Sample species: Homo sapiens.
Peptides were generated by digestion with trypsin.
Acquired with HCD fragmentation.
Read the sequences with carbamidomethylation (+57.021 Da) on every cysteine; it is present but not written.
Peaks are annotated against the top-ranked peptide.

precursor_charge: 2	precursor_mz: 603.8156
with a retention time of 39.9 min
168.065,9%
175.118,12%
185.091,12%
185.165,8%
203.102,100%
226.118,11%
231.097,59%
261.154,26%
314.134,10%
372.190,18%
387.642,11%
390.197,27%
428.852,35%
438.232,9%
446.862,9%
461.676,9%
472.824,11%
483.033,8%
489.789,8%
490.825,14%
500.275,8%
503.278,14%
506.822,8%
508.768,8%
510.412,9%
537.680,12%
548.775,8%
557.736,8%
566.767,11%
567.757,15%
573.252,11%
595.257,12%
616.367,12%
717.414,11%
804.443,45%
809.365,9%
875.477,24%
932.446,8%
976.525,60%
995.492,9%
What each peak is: 203.102 = a2, 231.097 = b2, 261.154 = y2, 314.134 = b3-H2O, 372.190 = y3-H2O, 390.197 = y3, 503.278 = y4, 573.252 = b6-H2O, 616.367 = y5, 717.414 = y6, 804.443 = y7, 875.477 = y8, 976.525 = y9
Peptide call: TETASTLIENK
Reliability: 0.99
Modifications: none
Chemical formula: C50H87N13O21
Monoisotopic mass: 1205.6139 Da
Share of listed intensity explained: 59%
Species: Homo sapiens